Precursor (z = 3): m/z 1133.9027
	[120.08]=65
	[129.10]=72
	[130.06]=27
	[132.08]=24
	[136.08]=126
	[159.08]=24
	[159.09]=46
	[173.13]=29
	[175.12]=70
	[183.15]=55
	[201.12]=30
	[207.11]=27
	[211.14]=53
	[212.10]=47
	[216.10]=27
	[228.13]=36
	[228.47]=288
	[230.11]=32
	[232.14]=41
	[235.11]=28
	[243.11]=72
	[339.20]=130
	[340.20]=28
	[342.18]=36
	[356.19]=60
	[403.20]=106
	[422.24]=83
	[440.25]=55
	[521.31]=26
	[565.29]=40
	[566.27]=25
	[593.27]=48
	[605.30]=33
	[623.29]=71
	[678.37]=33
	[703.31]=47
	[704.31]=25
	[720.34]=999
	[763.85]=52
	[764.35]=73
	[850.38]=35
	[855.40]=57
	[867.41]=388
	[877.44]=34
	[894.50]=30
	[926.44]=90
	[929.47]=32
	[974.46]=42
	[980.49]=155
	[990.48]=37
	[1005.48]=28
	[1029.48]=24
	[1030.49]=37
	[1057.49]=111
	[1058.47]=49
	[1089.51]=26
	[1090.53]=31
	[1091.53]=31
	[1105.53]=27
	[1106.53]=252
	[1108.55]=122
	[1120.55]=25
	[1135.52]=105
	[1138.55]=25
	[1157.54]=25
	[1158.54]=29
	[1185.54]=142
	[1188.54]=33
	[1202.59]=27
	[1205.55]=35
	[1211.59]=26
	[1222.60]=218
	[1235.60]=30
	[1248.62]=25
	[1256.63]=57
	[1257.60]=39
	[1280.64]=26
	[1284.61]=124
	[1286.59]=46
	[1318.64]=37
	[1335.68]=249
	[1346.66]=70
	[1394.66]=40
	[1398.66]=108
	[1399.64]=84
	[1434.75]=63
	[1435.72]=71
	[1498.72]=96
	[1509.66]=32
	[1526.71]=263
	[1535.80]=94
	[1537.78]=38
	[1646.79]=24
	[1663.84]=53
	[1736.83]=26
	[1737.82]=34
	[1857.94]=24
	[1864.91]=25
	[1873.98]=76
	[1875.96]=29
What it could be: {"YDLGRSYAMQVNQPLQTVLNQLFPGYGNGR": "almost certain, 99%"}
PTMs: none | Calculated monoisotopic mass: 3398.6830 Da | Error: +1.0 ppm | Intensity explained: 71% | Bonds covered: 22 of 29 | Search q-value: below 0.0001 | Protein: E3 ubiquitin-protein ligase UHRF1 (UHRF1, Q96T88) | Organism: Homo sapiens
Assignments: [(175.12, "y1"), (232.14, "y2"), (403.20, "y4"), (566.27, "y5"), (623.29, "y6"), (720.34, "y7"), (867.41, "y8"), (980.49, "y9"), (1108.55, "y10"), (1222.60, "y11"), (1335.68, "y12"), (1434.75, "y13"), (1535.80, "y14"), (1663.84, "y15"), (1873.98, "y17"), (605.30, "b5"), (855.40, "b7"), (926.44, "b8"), (1057.49, "b9"), (1185.54, "b10"), (593.27, "b10 2+"), (1284.61, "b11"), (1398.66, "b12"), (1526.71, "b13"), (763.85, "b13 2+"), (1736.83, "b15"), (1864.91, "b16"), (703.31, "y7-NH3"), (850.38, "y8-NH3"), (1091.53, "y10-NH3"), (1205.55, "y11-NH3"), (1318.64, "y12-NH3"), (1509.66, "b13-NH3"), (974.46, "b17-H2O 2+"), (1029.48, "a9"), (1157.54, "a10"), (1498.72, "a13"), (173.13, "int. TV-CO"), (183.15, "int. PL-CO"), (201.12, "int. TV"), (207.11, "int. YA-CO"), (211.14, "int. PL"), (212.10, "int. QT-H2O"), (228.13, "int. QV"), (230.11, "int. QT"), (235.11, "int. YA"), (243.11, "int. NQ"), (339.20, "int. QPL"), (342.18, "int. QVN"), (356.19, "int. LNQ"), (440.25, "int. PLQT"), (120.08, "immonium F"), (136.08, "immonium Y"), (764.35, "b13 2+ iso1"), (1158.54, "a10 iso1"), (1737.82, "b15 iso1")]

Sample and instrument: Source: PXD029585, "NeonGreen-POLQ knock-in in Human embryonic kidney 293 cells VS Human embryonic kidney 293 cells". Sample species: Homo sapiens. Experimental condition: strain: HEK-293T; material: nuclear extract; extract: mNeonGreen-Trap immunoprecipitation. The proteins underwent trypsin digestion. For these measurements the instrument was Orbitrap Exploris 480 and fragmentation was done by HCD.